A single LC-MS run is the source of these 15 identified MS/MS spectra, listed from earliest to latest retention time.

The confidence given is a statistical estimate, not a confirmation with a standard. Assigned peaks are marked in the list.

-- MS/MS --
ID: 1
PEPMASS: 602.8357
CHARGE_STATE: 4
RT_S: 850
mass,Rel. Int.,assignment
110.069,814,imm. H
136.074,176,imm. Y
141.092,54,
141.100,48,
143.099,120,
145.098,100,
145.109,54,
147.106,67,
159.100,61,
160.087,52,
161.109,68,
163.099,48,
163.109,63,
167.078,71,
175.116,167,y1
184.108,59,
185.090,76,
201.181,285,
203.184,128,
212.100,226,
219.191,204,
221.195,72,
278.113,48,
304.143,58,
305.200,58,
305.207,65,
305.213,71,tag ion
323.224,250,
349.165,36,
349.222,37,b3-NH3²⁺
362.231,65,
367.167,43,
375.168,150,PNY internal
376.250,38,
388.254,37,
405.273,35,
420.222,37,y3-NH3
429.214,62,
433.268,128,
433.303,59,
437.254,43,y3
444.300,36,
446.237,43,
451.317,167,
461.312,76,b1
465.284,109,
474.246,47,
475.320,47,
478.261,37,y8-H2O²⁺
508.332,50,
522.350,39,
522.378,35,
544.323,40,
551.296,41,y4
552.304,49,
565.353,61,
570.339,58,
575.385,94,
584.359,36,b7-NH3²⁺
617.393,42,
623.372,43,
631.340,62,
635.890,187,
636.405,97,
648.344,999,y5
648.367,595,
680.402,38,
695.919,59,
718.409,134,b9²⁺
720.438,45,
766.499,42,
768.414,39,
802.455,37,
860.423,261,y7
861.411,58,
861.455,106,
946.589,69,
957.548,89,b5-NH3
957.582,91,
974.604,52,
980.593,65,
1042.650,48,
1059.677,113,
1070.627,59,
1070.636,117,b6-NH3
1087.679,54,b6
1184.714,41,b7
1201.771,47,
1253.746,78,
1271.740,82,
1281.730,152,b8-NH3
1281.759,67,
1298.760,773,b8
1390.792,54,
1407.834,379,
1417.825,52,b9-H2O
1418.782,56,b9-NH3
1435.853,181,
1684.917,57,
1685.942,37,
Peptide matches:
1) (itraq8)-RRPPYIPNHIPDPNYVR - 0.99
Elemental formula: C103[13C]7H170N33[15N]O27
Intensity explained: 40%
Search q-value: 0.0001

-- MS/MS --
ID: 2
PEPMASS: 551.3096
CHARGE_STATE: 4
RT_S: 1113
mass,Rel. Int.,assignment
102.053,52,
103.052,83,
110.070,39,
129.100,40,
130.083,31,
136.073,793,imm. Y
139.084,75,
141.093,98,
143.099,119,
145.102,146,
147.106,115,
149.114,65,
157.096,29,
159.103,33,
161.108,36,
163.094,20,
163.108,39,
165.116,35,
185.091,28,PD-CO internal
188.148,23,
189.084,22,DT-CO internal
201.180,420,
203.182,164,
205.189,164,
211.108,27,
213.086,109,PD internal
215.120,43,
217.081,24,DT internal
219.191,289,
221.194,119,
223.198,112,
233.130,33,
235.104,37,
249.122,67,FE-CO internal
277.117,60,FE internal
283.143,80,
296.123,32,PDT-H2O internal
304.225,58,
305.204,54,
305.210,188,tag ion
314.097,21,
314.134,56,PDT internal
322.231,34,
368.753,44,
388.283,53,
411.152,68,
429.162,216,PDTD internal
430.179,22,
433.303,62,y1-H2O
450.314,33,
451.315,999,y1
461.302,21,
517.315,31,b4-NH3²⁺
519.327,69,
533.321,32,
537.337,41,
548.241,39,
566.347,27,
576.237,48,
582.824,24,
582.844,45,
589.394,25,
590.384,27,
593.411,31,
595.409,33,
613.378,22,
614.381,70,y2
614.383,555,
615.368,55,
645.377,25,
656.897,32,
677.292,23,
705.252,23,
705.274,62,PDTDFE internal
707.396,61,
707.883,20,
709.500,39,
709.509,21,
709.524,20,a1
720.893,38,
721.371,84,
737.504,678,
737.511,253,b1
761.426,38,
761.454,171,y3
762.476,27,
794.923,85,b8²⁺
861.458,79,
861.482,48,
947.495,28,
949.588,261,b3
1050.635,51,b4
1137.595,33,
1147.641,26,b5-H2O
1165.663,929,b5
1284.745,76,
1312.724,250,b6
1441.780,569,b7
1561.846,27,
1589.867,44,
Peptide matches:
1) (itraq8)-K(itraq8)PDTDFEFYK(itraq8) - 0.99
Elemental formula: C82[13C]21H156N21[15N]3O28
Intensity explained: 50%
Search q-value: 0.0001
Protein match: 26S proteasome regulatory subunit 6B homolog (Ahy_A01g003134, A0A445ESM3)
Residues: 413-422

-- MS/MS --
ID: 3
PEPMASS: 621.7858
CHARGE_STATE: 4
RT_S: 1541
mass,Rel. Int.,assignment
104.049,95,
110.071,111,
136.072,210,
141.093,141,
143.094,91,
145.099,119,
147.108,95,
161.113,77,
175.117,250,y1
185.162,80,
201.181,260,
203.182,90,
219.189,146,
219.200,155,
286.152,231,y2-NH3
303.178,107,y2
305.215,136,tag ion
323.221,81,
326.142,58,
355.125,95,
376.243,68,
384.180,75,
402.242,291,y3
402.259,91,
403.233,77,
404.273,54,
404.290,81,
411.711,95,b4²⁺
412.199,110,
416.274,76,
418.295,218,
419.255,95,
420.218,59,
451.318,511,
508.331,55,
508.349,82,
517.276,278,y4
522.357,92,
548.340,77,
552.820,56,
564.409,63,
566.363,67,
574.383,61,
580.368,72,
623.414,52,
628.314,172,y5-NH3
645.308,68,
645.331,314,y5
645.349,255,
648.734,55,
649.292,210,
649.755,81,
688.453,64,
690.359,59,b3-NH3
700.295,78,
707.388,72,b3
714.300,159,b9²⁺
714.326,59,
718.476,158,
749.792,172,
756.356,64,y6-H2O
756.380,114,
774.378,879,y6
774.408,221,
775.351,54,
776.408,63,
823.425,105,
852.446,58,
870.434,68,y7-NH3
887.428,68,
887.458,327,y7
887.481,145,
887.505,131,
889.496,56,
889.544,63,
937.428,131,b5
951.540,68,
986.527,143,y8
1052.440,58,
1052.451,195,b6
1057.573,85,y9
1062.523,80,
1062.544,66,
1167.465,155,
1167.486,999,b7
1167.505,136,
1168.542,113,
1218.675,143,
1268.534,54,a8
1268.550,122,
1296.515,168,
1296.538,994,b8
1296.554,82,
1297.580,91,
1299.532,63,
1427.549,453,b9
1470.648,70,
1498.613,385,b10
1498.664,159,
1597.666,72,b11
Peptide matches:
1) (itraq8)-RMDDDDDEMAVIEQDVQR - 0.99
Elemental formula: C92[13C]7H162N29[15N]O40S2
Intensity explained: 47%
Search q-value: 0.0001

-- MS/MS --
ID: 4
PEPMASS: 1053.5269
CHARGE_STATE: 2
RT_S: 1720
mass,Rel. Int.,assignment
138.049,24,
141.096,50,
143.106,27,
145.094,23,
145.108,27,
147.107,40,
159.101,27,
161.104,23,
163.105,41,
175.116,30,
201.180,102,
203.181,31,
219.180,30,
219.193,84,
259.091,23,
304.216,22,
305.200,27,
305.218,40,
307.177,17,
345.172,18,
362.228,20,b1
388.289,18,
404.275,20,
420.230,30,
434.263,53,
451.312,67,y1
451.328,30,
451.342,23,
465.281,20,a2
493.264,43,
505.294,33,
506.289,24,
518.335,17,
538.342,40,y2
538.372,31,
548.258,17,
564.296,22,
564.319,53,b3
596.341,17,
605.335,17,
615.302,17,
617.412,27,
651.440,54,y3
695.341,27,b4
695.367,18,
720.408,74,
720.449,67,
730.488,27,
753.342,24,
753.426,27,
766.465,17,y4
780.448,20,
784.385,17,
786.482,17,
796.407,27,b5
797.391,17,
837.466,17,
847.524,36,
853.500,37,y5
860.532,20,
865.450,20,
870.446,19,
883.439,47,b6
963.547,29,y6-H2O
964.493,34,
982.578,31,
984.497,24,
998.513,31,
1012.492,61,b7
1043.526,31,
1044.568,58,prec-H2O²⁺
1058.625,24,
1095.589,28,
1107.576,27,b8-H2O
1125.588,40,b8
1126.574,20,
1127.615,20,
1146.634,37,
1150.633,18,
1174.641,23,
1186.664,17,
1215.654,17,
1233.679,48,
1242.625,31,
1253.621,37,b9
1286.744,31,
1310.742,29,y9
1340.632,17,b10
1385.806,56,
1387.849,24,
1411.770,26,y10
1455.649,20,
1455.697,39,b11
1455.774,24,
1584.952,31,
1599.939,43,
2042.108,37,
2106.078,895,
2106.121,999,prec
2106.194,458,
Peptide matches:
1) (itraq8)-GMAMTSEIQSDLSK(itraq8) - 0.90
Elemental formula: C74[13C]14H152N22[15N]2O30S2
Intensity explained: 33%
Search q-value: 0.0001

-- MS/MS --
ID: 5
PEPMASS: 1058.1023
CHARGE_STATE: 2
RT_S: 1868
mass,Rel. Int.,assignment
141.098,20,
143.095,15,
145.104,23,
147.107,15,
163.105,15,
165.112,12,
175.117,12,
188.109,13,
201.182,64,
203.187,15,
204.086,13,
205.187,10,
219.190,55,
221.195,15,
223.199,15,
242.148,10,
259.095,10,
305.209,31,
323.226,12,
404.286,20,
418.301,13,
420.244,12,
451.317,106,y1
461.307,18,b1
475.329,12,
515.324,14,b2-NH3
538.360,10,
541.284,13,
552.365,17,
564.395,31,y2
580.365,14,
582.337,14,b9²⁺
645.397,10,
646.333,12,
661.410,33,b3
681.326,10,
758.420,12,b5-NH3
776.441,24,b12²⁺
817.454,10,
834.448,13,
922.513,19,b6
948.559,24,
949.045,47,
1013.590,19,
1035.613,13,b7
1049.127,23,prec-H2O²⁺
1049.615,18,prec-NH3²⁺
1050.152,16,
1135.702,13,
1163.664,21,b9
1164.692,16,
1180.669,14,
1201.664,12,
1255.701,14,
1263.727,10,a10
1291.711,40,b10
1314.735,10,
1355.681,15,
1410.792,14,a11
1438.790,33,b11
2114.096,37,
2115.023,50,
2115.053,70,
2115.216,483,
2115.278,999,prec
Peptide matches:
1) (itraq8)-RAEGGFLGAQFILK(itraq8) - 0.90
Elemental formula: C84[13C]14H159N25[15N]2O24
Intensity explained: 51%
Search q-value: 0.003

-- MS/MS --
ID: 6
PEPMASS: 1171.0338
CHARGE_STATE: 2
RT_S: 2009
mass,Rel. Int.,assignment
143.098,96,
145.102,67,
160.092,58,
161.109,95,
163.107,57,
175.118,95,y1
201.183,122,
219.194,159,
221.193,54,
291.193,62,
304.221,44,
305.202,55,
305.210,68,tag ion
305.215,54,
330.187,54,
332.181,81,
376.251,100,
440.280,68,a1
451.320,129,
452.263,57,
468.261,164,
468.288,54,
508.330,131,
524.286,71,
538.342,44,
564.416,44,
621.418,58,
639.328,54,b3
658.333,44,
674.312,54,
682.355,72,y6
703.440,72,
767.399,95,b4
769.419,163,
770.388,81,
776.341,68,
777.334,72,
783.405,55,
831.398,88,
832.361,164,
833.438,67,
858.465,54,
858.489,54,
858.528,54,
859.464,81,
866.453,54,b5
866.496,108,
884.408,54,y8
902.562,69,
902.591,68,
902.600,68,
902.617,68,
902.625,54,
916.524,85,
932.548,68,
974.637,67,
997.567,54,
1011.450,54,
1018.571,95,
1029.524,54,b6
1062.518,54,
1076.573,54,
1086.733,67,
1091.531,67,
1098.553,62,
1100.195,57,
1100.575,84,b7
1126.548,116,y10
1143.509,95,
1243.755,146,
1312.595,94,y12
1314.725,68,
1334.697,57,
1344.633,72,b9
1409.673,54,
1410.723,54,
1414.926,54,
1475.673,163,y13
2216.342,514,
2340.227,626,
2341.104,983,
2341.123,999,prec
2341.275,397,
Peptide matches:
1) (itraq8)-YGNQVYADELDSLYGSSR - 0.90
Elemental formula: C95[13C]7H153N26[15N]O36
Intensity explained: 23%
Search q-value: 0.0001
Protein match: Glutamyl-tRNA(Gln) amidotransferase subunit A, chloroplastic/mitochondrial (GATA, A0A445EUX0)
Residues: 382-399

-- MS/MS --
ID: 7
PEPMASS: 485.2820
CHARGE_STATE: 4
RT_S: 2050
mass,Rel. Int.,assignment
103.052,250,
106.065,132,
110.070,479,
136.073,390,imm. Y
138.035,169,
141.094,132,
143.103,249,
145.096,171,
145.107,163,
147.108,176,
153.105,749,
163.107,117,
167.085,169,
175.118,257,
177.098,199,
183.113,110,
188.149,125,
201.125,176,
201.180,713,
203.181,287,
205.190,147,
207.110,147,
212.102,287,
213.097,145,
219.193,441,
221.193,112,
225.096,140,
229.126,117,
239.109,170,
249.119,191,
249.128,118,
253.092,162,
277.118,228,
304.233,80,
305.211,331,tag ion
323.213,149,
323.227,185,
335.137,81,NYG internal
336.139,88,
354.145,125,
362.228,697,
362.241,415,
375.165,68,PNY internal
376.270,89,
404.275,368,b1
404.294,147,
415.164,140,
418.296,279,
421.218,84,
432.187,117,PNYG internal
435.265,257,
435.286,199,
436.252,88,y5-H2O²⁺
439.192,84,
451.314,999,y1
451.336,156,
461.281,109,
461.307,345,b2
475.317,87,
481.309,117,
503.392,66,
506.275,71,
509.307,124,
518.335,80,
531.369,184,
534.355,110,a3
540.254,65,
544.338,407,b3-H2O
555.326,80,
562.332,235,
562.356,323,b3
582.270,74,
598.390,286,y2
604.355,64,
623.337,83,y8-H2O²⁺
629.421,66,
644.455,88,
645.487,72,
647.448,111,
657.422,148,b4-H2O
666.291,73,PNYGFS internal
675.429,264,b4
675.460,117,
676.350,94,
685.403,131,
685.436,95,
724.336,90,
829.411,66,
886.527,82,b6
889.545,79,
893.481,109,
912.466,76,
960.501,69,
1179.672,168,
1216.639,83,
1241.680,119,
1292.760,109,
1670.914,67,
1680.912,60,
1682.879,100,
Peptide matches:
1) (itraq8)-VGTLPNYGFSFK(itraq8) - 0.99
Elemental formula: C78[13C]14H140N20[15N]2O23
Intensity explained: 25%
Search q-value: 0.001

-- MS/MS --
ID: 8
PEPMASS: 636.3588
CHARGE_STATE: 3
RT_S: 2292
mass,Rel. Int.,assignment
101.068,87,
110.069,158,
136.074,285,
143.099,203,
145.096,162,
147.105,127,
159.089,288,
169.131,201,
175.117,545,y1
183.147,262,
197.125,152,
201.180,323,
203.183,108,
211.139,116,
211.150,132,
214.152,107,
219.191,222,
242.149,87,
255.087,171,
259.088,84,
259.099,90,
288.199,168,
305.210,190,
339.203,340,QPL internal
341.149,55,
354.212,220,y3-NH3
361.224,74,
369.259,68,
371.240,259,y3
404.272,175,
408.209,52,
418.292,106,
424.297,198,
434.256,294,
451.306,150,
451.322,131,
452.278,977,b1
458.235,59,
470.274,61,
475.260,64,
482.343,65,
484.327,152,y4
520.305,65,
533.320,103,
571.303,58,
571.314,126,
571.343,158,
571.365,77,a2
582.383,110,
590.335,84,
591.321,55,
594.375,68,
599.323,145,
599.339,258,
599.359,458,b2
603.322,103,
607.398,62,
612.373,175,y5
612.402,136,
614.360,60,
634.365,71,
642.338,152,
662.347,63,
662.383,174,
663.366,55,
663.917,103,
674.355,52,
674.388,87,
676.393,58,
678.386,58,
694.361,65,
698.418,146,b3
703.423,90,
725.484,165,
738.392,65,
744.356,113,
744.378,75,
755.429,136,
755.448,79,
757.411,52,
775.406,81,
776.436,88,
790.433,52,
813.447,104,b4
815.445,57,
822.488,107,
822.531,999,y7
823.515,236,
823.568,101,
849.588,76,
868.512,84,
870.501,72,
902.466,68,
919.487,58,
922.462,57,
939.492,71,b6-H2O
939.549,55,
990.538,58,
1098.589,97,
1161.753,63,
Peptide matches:
1) (itraq8)-FFVDGSQPLQIPVR - 0.99
Elemental formula: C82[13C]7H139N22[15N]O23
Intensity explained: 31%
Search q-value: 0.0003

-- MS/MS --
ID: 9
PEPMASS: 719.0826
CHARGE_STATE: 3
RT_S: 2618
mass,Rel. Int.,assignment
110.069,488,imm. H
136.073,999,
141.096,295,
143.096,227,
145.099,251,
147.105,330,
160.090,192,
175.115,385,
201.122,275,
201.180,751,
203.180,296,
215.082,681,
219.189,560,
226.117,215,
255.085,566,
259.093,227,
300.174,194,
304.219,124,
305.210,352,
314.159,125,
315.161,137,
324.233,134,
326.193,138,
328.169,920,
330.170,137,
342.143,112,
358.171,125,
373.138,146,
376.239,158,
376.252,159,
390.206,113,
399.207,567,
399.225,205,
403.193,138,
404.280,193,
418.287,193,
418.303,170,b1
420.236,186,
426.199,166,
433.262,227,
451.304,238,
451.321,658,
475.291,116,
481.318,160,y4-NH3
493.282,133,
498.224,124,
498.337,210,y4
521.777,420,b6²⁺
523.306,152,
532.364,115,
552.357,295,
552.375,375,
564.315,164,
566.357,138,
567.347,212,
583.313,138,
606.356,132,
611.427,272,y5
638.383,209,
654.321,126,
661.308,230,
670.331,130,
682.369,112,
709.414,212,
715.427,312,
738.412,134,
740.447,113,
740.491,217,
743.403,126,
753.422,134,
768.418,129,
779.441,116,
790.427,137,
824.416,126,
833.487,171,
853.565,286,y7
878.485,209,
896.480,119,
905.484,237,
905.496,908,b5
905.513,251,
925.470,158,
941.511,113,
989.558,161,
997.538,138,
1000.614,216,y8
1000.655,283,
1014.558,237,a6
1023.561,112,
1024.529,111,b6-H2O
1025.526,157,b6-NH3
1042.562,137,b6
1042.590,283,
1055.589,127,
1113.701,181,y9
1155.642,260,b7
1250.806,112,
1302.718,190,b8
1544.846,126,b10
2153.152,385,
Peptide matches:
1) (itraq8)-IRDTDHLFLELPLLR - 0.99
Elemental formula: C92[13C]7H163N26[15N]O26
Intensity explained: 19%
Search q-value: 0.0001

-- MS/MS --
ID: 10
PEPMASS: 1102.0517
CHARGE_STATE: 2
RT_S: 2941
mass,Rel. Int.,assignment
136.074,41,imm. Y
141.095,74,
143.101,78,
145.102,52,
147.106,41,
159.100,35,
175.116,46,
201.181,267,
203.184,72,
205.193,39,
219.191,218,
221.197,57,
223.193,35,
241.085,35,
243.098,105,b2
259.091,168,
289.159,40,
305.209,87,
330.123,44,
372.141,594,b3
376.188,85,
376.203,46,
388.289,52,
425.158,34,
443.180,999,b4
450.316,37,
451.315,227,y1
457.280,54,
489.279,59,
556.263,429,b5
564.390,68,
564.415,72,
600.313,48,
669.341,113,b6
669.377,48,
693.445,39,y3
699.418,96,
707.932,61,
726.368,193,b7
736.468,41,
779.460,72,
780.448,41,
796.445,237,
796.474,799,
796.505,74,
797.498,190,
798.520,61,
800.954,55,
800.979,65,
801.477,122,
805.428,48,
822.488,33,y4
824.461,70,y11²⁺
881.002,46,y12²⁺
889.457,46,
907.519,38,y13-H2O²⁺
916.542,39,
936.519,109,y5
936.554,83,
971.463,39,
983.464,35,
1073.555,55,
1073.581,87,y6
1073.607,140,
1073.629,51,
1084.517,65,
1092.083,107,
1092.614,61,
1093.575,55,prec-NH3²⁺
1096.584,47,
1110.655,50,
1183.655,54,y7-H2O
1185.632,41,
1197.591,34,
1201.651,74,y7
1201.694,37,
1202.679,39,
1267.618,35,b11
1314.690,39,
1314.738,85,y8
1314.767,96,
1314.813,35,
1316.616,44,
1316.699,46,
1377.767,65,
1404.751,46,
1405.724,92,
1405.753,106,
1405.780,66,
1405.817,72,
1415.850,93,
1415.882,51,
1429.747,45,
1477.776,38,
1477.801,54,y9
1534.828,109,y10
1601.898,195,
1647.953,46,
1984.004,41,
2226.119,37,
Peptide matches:
1) (ac)-AEEAILGYLQHNEEIK(itraq8) - 0.99
Elemental formula: C91[13C]7H155N24[15N]O32
Intensity explained: 37%
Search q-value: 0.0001
Protein match: PheRS DNA binding domain-containing protein (Ahy_B03g068108, A0A445A8P6)
Residues: 2-17

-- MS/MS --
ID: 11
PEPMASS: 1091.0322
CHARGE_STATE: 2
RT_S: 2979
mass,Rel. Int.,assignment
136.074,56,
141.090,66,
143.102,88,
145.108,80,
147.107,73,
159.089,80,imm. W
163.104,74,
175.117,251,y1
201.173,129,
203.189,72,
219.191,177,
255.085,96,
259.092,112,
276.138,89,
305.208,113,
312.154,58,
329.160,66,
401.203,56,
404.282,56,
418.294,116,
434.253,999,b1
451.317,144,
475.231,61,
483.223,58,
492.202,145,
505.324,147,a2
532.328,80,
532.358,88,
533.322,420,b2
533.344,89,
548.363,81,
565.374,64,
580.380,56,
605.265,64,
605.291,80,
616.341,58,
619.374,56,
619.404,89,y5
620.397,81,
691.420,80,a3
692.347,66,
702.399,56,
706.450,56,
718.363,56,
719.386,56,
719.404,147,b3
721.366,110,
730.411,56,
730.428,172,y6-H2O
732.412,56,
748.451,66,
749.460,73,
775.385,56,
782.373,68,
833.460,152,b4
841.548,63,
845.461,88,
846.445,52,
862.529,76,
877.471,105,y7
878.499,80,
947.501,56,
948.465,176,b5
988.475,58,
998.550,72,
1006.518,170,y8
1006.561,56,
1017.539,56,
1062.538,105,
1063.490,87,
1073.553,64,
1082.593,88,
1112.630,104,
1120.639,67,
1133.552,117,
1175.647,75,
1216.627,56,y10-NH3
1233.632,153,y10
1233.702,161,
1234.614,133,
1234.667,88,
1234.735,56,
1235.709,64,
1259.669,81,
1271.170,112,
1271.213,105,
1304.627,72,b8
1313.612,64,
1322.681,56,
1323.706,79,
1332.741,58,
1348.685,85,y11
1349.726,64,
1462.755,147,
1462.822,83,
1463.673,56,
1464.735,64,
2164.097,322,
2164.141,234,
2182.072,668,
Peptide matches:
1) (itraq8)-EVWNDNLEEEFALIR - 0.99
Elemental formula: C91[13C]7H149N24[15N]O31
Intensity explained: 31%
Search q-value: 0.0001
Protein match: poly(A)-specific ribonuclease (Ahy_A10g048332, A0A445B4V6)
Residues: 14-28

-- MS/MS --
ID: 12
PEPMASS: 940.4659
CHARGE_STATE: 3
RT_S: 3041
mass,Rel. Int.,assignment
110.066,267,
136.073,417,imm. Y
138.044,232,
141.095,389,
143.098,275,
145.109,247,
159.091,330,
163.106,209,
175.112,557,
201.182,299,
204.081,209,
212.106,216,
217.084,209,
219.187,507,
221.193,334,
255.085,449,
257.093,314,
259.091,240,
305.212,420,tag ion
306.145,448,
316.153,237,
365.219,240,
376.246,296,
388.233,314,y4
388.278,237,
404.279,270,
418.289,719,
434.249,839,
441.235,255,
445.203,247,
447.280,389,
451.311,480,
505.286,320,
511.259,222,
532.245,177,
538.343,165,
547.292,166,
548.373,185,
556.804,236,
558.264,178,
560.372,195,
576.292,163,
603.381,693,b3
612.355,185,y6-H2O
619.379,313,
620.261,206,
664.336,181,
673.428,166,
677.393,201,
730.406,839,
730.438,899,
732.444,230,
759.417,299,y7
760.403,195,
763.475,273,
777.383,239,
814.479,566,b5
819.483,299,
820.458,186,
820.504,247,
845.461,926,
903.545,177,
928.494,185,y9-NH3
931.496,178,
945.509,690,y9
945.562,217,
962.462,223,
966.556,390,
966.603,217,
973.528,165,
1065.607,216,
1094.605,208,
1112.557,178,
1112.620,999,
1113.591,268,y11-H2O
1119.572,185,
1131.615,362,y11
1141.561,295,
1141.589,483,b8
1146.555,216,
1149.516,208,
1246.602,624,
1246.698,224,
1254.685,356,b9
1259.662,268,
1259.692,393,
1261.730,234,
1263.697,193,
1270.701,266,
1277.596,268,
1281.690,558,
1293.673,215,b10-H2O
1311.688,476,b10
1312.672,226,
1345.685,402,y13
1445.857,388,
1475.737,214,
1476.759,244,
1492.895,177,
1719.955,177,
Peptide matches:
1) (itraq8)-LGQPNPDDLGYVDSVSVEEIGGVR - 0.90
Elemental formula: C115[13C]7H195N32[15N]O43
Intensity explained: 20%
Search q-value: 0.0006
Protein match: CCT-theta (Ahy_A10g046958, A0A445B155)
Residues: 340-363

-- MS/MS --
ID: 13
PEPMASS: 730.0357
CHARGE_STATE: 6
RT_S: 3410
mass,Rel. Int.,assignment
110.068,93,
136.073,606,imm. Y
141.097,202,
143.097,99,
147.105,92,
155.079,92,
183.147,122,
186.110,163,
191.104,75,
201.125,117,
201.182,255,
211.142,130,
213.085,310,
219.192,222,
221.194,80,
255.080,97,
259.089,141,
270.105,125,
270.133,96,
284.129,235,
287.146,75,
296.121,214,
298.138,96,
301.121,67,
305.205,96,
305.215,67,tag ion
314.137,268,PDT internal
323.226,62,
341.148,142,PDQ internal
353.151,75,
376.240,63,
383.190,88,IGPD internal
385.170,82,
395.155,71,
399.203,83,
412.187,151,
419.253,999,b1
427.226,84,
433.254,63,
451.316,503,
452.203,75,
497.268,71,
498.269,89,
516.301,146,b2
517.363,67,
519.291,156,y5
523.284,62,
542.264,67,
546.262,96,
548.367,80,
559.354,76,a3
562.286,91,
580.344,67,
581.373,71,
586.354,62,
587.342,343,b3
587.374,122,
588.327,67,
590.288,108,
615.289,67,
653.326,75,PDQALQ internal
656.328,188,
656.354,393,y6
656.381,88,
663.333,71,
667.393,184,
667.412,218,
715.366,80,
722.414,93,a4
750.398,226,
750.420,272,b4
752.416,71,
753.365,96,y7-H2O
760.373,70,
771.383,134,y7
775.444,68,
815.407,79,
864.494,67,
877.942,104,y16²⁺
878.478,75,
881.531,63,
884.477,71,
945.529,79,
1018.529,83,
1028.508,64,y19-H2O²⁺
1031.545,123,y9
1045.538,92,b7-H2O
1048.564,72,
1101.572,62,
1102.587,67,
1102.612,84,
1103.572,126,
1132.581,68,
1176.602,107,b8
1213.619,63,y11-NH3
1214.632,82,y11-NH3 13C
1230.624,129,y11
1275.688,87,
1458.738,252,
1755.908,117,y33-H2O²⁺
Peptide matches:
1) (itraq8)-NPAYPDTLYVAPLIGPDTVSTMPDQALQAFIDHGTVSR - 0.90
Elemental formula: C189[13C]7H304N49[15N]O61S
Intensity explained: 37%
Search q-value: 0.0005
Protein match: Uncharacterized protein (Ahy_A04g017076, A0A445D9V9)
Residues: 339-376

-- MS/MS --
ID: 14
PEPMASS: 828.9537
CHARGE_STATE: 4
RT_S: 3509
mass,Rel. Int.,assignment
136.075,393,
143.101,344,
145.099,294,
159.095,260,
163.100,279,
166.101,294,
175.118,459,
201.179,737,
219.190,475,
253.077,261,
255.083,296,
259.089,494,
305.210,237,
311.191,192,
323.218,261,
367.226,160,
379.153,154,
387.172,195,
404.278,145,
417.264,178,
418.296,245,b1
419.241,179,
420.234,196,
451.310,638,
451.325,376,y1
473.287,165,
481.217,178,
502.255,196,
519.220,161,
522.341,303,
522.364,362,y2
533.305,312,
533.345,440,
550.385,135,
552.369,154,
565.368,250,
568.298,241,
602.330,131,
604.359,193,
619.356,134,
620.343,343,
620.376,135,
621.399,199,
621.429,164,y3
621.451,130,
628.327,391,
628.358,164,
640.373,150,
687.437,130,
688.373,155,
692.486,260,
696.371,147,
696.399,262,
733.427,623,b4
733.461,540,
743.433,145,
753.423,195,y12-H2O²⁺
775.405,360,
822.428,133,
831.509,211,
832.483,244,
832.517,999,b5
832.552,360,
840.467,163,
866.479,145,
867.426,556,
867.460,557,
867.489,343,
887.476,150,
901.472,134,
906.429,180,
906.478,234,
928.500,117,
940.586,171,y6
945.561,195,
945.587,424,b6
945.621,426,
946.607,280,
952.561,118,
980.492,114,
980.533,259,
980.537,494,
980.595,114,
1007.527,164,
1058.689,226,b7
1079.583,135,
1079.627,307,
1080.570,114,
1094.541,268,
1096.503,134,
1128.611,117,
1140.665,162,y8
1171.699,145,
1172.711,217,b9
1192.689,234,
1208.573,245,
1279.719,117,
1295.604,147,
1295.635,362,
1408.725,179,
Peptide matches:
1) (itraq8)-LDSLVIIGGVTSNTDAAQLAETFAVAK(itraq8) - 0.90
Elemental formula: C133[13C]14H246N36[15N]2O47
Intensity explained: 16%
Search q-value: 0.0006
Protein match: Pyrophosphate--fructose 6-phosphate 1-phosphotransferase subunit alpha (PFP-ALPHA, A0A444XAW9)
Residues: 216-242

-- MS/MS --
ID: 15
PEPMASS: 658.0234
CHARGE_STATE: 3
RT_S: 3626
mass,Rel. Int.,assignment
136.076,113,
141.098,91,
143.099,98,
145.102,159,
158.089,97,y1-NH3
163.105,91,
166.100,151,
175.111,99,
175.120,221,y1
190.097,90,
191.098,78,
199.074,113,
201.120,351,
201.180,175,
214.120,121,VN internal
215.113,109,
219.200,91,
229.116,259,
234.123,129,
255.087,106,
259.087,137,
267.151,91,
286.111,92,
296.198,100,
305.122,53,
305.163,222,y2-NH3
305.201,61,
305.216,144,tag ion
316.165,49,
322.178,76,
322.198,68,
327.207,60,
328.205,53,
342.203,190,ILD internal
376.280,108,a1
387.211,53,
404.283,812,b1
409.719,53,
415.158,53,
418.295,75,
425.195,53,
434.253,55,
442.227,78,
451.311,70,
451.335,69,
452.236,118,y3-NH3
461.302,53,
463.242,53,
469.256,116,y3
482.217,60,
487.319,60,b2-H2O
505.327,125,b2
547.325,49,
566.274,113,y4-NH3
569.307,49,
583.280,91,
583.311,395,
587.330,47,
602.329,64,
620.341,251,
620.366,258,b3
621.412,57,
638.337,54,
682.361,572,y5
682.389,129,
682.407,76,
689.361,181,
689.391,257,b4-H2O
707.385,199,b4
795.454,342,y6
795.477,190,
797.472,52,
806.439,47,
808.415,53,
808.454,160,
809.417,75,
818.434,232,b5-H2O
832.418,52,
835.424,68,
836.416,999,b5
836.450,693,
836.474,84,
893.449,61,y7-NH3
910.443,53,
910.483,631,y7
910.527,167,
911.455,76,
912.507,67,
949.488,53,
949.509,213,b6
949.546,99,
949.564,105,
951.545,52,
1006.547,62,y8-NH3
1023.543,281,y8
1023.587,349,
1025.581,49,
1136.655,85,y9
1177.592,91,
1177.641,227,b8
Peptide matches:
1) (itraq8)-VTDSEILDLVNFFR - 0.99
Elemental formula: C83[13C]7H142N21[15N]O27
Intensity explained: 46%
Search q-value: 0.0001

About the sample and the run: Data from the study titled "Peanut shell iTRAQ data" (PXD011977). Sample origin: Arachis hypogaea. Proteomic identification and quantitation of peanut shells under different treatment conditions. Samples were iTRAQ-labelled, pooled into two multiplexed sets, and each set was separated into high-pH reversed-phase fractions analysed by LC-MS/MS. The protease used was trypsin. For these measurements the instrument was TripleTOF 5600.